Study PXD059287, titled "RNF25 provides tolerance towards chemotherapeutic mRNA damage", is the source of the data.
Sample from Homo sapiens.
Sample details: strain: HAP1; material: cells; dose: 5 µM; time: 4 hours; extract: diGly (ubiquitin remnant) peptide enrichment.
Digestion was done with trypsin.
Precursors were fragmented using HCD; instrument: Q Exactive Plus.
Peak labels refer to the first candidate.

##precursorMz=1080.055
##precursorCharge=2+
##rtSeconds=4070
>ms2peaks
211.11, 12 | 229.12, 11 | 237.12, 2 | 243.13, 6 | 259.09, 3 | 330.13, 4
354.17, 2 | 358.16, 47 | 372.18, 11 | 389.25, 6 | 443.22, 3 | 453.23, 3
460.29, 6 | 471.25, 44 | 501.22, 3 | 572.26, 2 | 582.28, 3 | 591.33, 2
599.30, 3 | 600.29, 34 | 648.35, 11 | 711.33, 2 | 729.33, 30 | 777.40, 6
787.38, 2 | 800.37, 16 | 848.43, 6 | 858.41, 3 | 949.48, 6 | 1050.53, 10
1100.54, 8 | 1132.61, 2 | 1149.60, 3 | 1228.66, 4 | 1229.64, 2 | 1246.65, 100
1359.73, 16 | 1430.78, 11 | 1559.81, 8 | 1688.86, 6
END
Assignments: 389.25 y2 | 460.29 y3 | 591.33 y4 | 648.35 y5 | 777.40 y6 | 848.43 y7 | 949.48 y8 | 1050.53 y9 | 1149.60 y10 | 1246.65 y11 | 1359.73 y12 | 1430.78 y13 | 1559.81 y14 | 1688.86 y15 | 229.12 b2 | 358.16 b3 | 471.25 b4 | 600.29 b5 | 729.33 b6 | 800.37 b7 | 211.11 b2-H2O | 453.23 b4-H2O | 582.28 b5-H2O | 243.13 int(EL) | 259.09 int(EE) | 330.13 int(EEA) | 354.17 int(ELE-H2O) | 372.18 int(ELE) | 443.22 int(LEEA) | 501.22 int(ELEE) | 599.30 int(PVTTAE)
Top candidate: [Acetyl]-SVELEEALPVTTAEGMAK[GG]K
Est. probability: 99%
Molecular formula: C92H155N23O34S; Backbone bonds with an ion: 16 of 18; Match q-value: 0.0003; Protein: Histone H1.10 (H1-10, Q92522); Protein's organism: Homo sapiens; Precursor neutral mass: 2158.095 Da; Residues whose order the peaks leave open: S1-V2, K18-K19